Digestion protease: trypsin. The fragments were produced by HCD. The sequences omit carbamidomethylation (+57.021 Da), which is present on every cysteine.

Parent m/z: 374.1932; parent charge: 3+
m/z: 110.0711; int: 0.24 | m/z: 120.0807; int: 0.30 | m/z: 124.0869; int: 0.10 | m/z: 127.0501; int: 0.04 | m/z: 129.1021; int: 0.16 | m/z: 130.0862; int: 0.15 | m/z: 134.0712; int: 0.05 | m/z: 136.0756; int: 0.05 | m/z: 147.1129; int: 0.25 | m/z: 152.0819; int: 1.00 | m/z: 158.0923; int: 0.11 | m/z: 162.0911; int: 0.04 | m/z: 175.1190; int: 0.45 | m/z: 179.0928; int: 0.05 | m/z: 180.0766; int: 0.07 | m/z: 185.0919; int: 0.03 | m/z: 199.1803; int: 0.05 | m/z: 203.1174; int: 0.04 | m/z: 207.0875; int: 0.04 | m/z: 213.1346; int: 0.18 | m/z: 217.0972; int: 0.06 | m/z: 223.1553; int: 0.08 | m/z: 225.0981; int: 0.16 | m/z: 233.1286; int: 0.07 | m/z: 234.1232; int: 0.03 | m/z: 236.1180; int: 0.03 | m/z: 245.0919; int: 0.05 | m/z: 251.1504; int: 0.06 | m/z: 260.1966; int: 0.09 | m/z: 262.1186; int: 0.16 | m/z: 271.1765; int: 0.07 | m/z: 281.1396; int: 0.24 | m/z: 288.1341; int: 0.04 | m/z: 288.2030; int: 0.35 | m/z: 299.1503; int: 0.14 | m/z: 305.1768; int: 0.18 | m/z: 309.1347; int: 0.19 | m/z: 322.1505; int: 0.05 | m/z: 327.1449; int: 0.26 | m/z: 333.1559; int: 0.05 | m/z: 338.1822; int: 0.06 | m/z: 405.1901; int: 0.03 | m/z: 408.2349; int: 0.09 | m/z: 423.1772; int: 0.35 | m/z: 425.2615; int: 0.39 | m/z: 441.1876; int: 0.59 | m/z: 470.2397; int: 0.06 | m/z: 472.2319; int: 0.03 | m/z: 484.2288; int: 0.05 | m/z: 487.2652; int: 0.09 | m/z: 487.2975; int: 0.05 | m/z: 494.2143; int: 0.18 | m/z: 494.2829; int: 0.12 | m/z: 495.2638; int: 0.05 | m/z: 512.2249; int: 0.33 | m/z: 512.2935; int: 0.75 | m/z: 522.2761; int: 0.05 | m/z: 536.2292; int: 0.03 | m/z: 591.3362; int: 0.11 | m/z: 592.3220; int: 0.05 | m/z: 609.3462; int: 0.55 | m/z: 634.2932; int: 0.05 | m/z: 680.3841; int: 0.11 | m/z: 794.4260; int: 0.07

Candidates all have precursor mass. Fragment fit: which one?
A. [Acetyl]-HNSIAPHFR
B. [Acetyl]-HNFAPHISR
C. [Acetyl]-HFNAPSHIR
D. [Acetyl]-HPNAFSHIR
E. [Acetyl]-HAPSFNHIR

C.

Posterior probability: 99%
Fragment annotation: {"H immonium": 110.0711, "F immonium": 120.0807, "a1": 152.0819, "y1-NH3": 158.0923, "y1": 175.1190, "b1": 180.0766, "internal-PS": 185.0919, "internal-SH-H2O": 207.0875, "y3^2+": 213.1346, "internal-HI-CO": 223.1553, "internal-SH": 225.0981, "internal-FN-CO": 234.1232, "internal-HI": 251.1504, "internal-FN": 262.1186, "y2-NH3": 271.1765, "y2": 288.2030, "a2": 299.1503, "y5^2+": 305.1768, "b2-H2O": 309.1347, "internal-PSH": 322.1505, "b2": 327.1449, "internal-FNA": 333.1559, "internal-SHI": 338.1822, "y3-NH3": 408.2349, "b3-H2O": 423.1772, "y3": 425.2615, "b3": 441.1876, "a4": 484.2288, "b4-H2O": 494.2143, "y4-H2O": 494.2829, "y4-NH3": 495.2638, "b4": 512.2249, "y4": 512.2935, "y5-H2O": 591.3362, "y5-NH3": 592.3220, "y5": 609.3462, "y6": 680.3841, "y7": 794.4260}